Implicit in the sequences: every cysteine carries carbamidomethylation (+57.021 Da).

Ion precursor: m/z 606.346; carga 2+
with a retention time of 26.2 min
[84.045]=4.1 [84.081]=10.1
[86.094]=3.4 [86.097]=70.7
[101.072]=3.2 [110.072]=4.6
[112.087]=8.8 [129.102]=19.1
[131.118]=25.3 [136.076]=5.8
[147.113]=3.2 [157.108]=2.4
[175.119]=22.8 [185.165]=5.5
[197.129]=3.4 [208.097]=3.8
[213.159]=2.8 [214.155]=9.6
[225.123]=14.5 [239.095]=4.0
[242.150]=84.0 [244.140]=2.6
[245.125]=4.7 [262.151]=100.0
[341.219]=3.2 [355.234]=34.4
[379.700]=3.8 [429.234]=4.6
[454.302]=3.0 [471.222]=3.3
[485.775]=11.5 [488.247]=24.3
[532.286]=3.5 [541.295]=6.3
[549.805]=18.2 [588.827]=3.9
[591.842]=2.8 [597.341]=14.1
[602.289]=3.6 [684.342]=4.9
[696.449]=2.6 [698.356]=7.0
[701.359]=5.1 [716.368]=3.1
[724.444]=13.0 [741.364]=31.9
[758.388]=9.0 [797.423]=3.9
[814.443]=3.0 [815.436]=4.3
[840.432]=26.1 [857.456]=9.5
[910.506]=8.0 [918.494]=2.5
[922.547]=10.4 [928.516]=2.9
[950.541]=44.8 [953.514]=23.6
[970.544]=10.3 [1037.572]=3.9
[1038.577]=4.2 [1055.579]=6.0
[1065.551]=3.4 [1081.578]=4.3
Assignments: [(84.045, "Imm-E-H2O"), (86.097, "Imm-L/I"), (101.072, "Imm-Q"), (112.087, "Imm-R-NH3"), (157.108, "y1-H2O"), (175.119, "y1"), (185.165, "int. LV-CO"), (213.159, "int. LV"), (214.155, "a2"), (225.123, "b2-NH3"), (242.150, "b2"), (244.140, "y2-H2O"), (245.125, "y2-NH3"), (262.151, "y2"), (341.219, "int. QLV"), (355.234, "b3"), (379.700, "y7 2+"), (429.234, "y8 2+"), (454.302, "b4"), (471.222, "y4-NH3"), (485.775, "y9 2+"), (488.247, "y4"), (541.295, "y10-NH3 2+"), (549.805, "y10 2+"), (597.341, "prec-H2O 2+"), (684.342, "y6-NH3"), (696.449, "a7"), (724.444, "b7"), (741.364, "y7-NH3"), (758.388, "y7"), (840.432, "y8-NH3"), (857.456, "y8"), (922.547, "a9"), (950.541, "b9"), (953.514, "y9-NH3"), (970.544, "y9"), (1037.572, "b10"), (1038.577, "b10 iso1"), (1081.578, "y10-NH3")]
Interpretation: IQLVGGRPESR (confidence 99%)
Mods: none | Molecular formula: C51H90N18O16 | Monoisotopic mass: 1210.6782 Da | Share of listed intensity explained: 82% | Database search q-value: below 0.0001 | Protein: Soluble scavenger receptor cysteine-rich domain-containing protein SSC5D (LOC127367859, A0A8C4EB76) | Location: 32-42 | Species: Dicentrarchus labrax | Precursor neutral mass: 1210.677 Da | Residues whose order the peaks leave open: G5-R7, P8-E9

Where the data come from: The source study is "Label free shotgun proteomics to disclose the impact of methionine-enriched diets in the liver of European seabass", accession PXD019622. Sample origin: Dicentrarchus labrax. Experimental condition: material: liver; time: 85 days of feeding. The digest was prepared with trypsin. The peptides were measured on Q Exactive.